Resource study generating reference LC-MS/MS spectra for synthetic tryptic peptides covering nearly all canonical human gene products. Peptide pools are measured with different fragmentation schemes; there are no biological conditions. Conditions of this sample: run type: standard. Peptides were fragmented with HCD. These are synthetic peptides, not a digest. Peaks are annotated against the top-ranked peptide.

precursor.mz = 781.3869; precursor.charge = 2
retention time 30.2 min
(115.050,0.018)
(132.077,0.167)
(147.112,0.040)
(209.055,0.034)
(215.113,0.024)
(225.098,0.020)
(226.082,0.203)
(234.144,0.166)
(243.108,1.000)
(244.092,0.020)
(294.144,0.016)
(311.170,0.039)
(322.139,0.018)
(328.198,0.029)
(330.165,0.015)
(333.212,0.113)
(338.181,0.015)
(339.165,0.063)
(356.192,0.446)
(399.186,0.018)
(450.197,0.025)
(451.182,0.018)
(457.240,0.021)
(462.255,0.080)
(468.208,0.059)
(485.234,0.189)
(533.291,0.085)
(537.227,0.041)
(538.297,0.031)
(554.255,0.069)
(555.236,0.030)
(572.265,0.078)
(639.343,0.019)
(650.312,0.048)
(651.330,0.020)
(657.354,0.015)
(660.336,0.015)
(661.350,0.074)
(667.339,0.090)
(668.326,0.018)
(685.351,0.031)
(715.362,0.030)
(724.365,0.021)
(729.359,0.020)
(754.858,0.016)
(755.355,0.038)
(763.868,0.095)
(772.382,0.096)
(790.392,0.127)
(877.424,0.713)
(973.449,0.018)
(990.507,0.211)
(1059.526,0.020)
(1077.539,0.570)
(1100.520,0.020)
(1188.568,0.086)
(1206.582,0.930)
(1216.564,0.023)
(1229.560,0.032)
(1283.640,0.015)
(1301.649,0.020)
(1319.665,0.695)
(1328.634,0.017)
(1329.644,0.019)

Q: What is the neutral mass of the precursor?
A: The value is 1560.759 Da, the product of (m/z − 1.00728) and 2.

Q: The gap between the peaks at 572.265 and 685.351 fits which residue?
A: The match is leucine or isoleucine (L/I): gap 113.086, residue mass 113.084.

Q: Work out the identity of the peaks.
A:
y1 +K: 147.112
y2 +S: 234.144
y3 +V: 333.212
y4 +E: 462.255
y5 +A: 533.291
y6 +Q: 661.350
y7 +E: 790.392
y8 +S: 877.424
y9 +I: 990.507
y10 +S: 1077.539
y11 +E: 1206.582
y12 +I: 1319.665
y12++: 660.336
y13++ +Q: 724.365
b2 +NQ: 243.108
b3 +I: 356.192
b4 +E: 485.234
b5 +S: 572.265
b6 +I: 685.351
b7 +S: 772.382
b10 +EQA: 1100.520
b11 +E: 1229.560
b12 +V: 1328.634
y10-H2O: 1059.526
y11-H2O: 1188.568
y12-H2O: 1301.649
y12-H2O++: 651.330
y13-H2O++: 715.362
b2-H2O: 225.098
b2-NH3: 226.082
b3-H2O: 338.181
b3-NH3: 339.165
b4-NH3: 468.208
b5-H2O: 554.255
b5-NH3: 555.236
b6-H2O: 667.339
b6-NH3: 668.326
b7-NH3: 755.355
a2: 215.113
a3: 328.198
a4: 457.240
a6: 657.354
IES internal: 330.165
b12 iso1: 1329.644

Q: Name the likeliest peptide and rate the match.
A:
- NQIESISEQAEVSK	99%